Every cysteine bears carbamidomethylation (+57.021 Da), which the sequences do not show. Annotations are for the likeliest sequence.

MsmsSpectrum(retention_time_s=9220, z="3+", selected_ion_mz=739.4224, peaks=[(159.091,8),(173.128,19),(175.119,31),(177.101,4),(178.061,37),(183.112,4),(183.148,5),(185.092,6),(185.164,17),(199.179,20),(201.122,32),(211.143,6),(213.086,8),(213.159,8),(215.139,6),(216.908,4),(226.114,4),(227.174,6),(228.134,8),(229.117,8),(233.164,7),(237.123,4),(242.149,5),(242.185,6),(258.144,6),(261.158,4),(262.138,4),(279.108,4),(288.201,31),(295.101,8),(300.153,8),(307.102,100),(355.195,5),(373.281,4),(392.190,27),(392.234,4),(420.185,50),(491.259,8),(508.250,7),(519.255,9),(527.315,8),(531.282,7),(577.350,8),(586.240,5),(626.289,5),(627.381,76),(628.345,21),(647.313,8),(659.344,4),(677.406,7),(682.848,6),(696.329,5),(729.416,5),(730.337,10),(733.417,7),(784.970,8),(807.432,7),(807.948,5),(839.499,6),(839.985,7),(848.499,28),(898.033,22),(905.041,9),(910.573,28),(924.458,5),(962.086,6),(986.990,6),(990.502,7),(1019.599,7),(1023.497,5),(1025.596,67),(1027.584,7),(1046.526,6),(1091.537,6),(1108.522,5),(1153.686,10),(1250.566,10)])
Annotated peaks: 175.119 = y1+ +R, 288.201 = y2+ +I, 627.381 = y5+ +PLE, 910.573 = y8+ +GLI, 1025.596 = y9+ +D, 1153.686 = y10+ +K, 577.350 = y10++, 677.406 = y12++ +SL, 848.499 = y15++ +QTL, 898.033 = y16++ +V, 839.499 = y15-H2O++, 839.985 = y15-NH3++, 733.417 = p-H2O+++
Proposed peptide: [Acetyl]-HEIVQTLSLKDGLIPLEIR, very strong
Precursor error: -5.5 ppm; Explained intensity: 33%; Cleavages seen: 9 of 18; Protein: Methanethiol oxidase (SELENBP1, Q13228); Protein's organism: Homo sapiens; Order not shown by the fragments: H1-I3, Q5-L7, S8-L9, G12-I14, P15-E17

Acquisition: In terms of species, the sample is from Homo sapiens. Experimental condition: material: colon mucosal biopsy (sigmoid colon); clinical group: healthy; treatment: formalin-fixed paraffin-embedded; time: 30 min at room temperature before stabilization; method: label-free nanoLC-MS/MS, Q Exactive Plus, positive HCD. The enzyme used for digestion was trypsin. Fragmented using HCD.